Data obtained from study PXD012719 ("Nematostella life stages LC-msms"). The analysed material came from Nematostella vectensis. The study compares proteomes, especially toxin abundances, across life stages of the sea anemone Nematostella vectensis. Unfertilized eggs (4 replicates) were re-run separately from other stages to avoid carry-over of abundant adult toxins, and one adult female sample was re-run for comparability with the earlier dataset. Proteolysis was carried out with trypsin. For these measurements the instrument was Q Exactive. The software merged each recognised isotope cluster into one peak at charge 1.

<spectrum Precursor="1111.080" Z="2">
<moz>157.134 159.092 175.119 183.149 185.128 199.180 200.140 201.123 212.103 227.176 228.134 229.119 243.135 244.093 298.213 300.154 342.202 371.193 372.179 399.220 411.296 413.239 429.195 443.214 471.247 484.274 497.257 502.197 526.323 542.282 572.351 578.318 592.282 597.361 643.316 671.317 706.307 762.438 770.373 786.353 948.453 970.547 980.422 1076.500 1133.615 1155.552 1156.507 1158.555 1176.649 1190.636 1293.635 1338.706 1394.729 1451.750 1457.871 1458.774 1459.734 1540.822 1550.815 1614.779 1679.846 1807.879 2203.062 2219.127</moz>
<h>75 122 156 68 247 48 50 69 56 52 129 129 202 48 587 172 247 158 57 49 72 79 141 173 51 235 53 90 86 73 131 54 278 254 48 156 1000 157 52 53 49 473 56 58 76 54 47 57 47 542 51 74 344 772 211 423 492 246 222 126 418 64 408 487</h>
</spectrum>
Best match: LEEAVEVGGFGYPAMVAVNIR
ID confidence: 0.90
Elemental formula: C100H157N25O30S
Theoretical neutral mass: 2220.1249 Da
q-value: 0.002
Protein: protein disulfide-isomerase (NEMVEDRAFT_v1g117546, A7SGL1)
Location: 333-353
Organism: Nematostella vectensis
Measured neutral mass: 2220.145 Da
Peak identities:
  175.119 y1
  572.351 y5
  970.547 y9
  1133.615 y10
  1190.636 y11
  1394.729 y13
  1451.750 y14
  1550.815 y15
  1679.846 y16
  243.135 b2
  372.179 b3
  443.214 b4
  542.282 b5
  300.154 internal-EAV
  429.195 internal-EEAV